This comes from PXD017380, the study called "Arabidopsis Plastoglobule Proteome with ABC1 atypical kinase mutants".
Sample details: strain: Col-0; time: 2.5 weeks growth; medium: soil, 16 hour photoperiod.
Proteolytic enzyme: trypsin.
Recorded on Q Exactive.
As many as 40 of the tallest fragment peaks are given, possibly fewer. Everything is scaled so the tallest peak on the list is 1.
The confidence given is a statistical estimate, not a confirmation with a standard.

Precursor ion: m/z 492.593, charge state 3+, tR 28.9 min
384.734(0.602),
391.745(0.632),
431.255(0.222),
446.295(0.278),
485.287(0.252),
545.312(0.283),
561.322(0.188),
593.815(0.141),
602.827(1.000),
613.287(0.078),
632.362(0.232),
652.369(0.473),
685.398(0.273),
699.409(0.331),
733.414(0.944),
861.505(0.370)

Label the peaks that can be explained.
ion	m/z
y4	446.30
y5	561.32
y6	632.36
y7	733.41
y8	861.51
y8++	431.26
y10++	545.31
y11++	602.83
y12++	652.37
y11-H2O++	593.82

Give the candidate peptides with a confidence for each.
GDVDDLKTADISVK (confident, 99%)

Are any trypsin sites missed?
1 found, after K7.

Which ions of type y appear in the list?
y4, y5, y6, y7, y8, y10, y11 and y12.